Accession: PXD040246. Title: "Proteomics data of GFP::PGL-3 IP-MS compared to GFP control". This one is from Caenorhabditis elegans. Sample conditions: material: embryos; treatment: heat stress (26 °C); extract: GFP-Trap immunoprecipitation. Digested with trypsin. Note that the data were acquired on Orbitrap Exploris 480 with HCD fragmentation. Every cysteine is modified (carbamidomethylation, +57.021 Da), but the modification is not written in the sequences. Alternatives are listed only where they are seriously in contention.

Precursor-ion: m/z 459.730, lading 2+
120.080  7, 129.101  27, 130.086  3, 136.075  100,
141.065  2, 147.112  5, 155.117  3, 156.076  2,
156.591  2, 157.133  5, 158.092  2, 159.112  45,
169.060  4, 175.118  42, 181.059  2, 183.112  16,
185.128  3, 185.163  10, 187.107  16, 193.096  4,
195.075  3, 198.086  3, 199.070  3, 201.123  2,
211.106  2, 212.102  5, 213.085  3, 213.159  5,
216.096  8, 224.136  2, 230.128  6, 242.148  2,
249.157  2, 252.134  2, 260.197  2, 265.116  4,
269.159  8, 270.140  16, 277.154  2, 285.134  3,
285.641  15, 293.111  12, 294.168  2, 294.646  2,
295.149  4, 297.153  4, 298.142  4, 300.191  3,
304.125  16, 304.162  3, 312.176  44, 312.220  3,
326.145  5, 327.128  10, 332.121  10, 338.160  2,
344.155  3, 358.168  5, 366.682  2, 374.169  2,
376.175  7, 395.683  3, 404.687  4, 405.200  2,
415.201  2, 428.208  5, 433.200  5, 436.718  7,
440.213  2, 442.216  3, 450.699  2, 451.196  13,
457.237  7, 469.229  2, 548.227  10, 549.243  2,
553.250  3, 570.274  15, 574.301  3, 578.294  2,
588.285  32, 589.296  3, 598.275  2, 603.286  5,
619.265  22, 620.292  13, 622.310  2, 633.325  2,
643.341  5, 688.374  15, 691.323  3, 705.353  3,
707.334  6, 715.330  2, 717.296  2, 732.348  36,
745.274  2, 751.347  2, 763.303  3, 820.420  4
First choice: SVLADEER
Probability: 99%
Not ruled out: none
Mods: none
Molecular formula: C37H63N11O16
Matched intensity: 24%
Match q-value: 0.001
Source protein: CCA tRNA nucleotidyltransferase 1, mitochondrial (hpo-31, Q93795)
Neutral mass: 917.445 Da
Residues whose order the peaks leave open: S1-V2
Ions assigned: 175.118 = y1 +R | 304.162 = y2 +E | 433.200 = y3 +E | 548.227 = y4 +D | 619.265 = y5 +A | 732.348 = y6 +L | 366.682 = y6++ | 187.107 = b2 +SV | 300.191 = b3 +L | 158.092 = y1-NH3 | 358.168 = y6-NH3++ | 159.112 = a2